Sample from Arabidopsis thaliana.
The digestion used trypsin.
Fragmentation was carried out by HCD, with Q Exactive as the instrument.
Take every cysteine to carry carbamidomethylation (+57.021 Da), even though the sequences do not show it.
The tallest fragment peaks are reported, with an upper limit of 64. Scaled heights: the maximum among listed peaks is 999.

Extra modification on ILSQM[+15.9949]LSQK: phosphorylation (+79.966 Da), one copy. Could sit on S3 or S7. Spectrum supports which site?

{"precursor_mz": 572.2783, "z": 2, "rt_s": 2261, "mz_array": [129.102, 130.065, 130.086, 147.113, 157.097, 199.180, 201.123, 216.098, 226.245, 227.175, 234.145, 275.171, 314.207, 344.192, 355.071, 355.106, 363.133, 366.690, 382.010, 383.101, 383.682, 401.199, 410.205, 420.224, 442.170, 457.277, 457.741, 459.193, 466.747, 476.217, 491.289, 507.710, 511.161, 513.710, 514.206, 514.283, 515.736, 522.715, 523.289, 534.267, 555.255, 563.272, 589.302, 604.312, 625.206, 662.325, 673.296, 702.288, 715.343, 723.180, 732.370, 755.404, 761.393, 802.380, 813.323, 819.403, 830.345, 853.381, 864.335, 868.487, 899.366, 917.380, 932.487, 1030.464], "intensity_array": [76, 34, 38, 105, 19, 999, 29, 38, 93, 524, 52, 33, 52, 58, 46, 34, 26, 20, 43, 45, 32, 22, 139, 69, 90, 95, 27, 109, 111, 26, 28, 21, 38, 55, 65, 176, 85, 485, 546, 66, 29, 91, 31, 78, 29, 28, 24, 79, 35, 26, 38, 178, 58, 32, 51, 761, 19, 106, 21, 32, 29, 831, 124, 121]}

The peptide is ILSQM[+15.9949]LS[+79.9663]QK, with the modification on S7. A fit to b3 at 314.207, y3 at 442.170 and y5 at 702.288 is obtained with S7 and not with S3.

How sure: very strong
Peak labels: 199.180 = a2 | 917.380 = y7 | 819.403 = y7-H3PO4 | 523.289 = precursor-H3PO4²⁺ | 227.175 = b2 | 410.205 = y7-H3PO4²⁺ | 932.487 = y8-H3PO4 | 1030.464 = y8 | 466.747 = y8-H3PO4²⁺ | 459.193 = y7²⁺ | 853.381 = y7-CH4SO | 147.113 = y1 | 457.277 = y4-H3PO4 | 563.272 = precursor-H2O²⁺ | 442.170 = y3 | 515.736 = y8²⁺ | 702.288 = y5 | 604.312 = y5-H3PO4 | 129.102 = y1-H2O | 344.192 = y3-H3PO4 | 314.207 = b3 | 813.323 = y6-NH3 | 130.086 = y1-NH3 | 732.370 = y6-H3PO4 | 216.098 = internal SQ | 275.171 = y2 | 589.302 = b5 | 201.123 = internal LS | 899.366 = y7-H2O | 555.255 = y4 | 476.217 = internal LSQM[+15.9949] | 363.133 = internal SQM[+15.9949] | 366.690 = y6-H3PO4²⁺ | 830.345 = y6